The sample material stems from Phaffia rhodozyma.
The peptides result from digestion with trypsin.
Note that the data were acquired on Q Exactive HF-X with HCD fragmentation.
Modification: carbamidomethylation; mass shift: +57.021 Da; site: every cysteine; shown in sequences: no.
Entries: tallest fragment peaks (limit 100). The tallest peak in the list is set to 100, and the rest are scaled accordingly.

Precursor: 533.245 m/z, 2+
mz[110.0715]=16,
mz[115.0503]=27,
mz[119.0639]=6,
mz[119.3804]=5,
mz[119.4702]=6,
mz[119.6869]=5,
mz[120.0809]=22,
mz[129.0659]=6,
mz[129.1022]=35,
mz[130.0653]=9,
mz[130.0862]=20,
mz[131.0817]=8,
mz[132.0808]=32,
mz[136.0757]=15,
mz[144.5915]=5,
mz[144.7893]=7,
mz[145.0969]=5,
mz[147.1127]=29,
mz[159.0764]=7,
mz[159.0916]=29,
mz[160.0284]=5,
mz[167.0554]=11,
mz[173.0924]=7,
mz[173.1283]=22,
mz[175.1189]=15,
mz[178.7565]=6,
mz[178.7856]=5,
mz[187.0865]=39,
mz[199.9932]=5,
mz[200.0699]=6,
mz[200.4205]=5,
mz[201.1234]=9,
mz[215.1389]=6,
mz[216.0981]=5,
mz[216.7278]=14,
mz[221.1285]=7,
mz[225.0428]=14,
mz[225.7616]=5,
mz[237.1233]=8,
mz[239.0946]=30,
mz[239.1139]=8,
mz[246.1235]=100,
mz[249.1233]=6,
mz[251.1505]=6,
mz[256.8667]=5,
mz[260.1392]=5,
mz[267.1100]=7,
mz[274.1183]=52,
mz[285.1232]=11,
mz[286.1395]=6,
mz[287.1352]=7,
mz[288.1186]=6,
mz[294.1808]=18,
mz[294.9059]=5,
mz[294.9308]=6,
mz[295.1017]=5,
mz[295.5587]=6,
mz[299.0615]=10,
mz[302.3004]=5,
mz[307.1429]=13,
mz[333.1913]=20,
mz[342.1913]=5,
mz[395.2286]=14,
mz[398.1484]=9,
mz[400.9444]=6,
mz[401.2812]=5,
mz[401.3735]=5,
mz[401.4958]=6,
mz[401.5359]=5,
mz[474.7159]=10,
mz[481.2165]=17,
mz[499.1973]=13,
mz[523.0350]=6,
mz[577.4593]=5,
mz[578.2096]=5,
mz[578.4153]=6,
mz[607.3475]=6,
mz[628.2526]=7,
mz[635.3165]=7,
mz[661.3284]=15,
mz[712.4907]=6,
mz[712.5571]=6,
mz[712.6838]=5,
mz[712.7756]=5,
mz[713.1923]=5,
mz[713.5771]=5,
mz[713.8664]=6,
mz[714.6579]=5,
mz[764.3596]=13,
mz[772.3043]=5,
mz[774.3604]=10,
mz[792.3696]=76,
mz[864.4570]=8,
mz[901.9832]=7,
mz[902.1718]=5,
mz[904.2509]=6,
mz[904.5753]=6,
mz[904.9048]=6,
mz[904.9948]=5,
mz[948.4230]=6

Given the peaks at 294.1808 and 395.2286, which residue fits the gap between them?
Between the peaks lies a gap of 101.0478, matching threonine (T), for which the residue mass is 101.0477.

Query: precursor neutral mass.
The value is 1064.475 Da, the product of (m/z − 1.00728) and 2.

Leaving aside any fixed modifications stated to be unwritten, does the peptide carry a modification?
The answer is no.

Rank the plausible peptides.
SWMEHTFK 0.98

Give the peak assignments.
- y1, 147.1127
- y2, 294.1808
- y3, 395.2286
- y5, 661.3284
- y6, 792.3696
- b2, 274.1183
- b6, 772.3043
- y1-H2O, 129.1022
- y1-NH3, 130.0862
- y6-H2O, 774.3604
- y7-NH3 2+, 481.2165
- a2, 246.1235
- internal MEH, 398.1484
- internal MEHT, 499.1973
- Imm-H, 110.0715
- Imm-F, 120.0809
- Imm-W, 159.0916

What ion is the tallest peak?
The peak at m/z 246.1235 belongs to a2, i.e. the first 2 residues (SW), charge 1+, minus CO.

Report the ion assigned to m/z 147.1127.
The peak at m/z 147.1127 is the ion y1, which here means the last residue (K), charge 1+.

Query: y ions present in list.
y1, y2, y3, y5 and y6.